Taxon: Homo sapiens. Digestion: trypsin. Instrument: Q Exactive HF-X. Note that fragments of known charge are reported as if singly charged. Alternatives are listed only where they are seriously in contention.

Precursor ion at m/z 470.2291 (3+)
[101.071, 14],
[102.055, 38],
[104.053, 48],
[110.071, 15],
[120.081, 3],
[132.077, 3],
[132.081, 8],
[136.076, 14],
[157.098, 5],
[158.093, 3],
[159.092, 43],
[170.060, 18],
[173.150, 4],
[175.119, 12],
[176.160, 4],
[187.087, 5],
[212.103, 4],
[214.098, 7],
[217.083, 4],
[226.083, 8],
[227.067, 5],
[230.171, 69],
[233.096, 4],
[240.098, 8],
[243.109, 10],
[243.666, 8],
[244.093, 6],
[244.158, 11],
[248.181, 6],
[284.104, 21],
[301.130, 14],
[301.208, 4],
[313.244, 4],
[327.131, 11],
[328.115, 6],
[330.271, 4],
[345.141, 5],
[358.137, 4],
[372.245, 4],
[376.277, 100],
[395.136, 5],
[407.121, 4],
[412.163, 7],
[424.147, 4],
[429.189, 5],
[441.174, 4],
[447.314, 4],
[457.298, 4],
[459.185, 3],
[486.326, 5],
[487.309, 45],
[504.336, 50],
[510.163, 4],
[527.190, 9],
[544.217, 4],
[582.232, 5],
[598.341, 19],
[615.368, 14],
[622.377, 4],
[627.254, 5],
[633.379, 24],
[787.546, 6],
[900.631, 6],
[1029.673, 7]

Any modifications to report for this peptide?
Yes, the following: a TMT 6/10/11-plex tag on K9.

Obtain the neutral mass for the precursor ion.
1407.665 Da, where the mass equals 3 times (m/z − 1.00728).

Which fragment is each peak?
376.277 -> y1, 504.336 -> y2, 633.379 -> y3, 301.130 -> b2, 429.189 -> b3, 544.217 -> b4, 486.326 -> y2-H2O, 487.309 -> y2-NH3, 244.158 -> y2-NH3 2+, 615.368 -> y3-H2O, 284.104 -> b2-NH3, 412.163 -> b3-NH3, 527.190 -> b4-NH3, 627.254 -> b5-H2O, 217.083 -> internal-DT, 233.096 -> internal-TM, 243.109 -> internal-NQ, 244.093 -> internal-QD, 327.131 -> internal-QDT-H2O, 345.141 -> internal-QDT, 358.137 -> internal-NQD, 459.185 -> internal-NQDT, 101.071 -> Imm-Q, 102.055 -> Imm-E, 104.053 -> Imm-M, 159.092 -> Imm-W, 230.171 -> cleaved tag

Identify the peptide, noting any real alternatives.
WNQDTMEQK[+229.1629]
Confidence in the match: 99%
Competing matches: none

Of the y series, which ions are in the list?
y1, y2 and y3.

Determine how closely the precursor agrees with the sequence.
We calculate m/z 470.2291, so the error is -0.1 ppm.